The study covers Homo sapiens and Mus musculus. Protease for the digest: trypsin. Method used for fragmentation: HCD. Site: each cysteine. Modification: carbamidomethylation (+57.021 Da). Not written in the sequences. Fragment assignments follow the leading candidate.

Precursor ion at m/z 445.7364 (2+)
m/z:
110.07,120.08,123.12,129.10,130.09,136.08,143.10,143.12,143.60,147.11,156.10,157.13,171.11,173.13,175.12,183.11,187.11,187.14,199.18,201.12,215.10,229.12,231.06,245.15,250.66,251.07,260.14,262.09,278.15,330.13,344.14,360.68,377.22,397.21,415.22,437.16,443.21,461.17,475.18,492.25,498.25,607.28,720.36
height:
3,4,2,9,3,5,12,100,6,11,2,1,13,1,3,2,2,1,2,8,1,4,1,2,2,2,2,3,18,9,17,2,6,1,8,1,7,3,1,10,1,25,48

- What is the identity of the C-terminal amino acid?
  K (lysine).

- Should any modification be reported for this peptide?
  No, nothing to report.

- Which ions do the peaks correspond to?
  147.11 [y1 +K] | 278.15 [y2 +M] | 377.22 [y3 +V] | 492.25 [y4 +D] | 607.28 [y5 +D] | 720.36 [y6 +I] | 360.68 [y6 2+] | 171.11 [b2 +GI] | 129.10 [y1-H2O] | 130.09 [y1-NH3] | 260.14 [y2-H2O] | 143.12 [a2] | 187.11 [DV-CO internal] | 201.12 [ID-CO internal] | 215.10 [DV internal] | 229.12 [ID internal] | 231.06 [DD internal] | 330.13 [DDV internal] | 344.14 [IDD internal] | 443.21 [IDDV internal] | 461.17 [DDVM internal]

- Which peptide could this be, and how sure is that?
  1. GIIDDVMK [99%]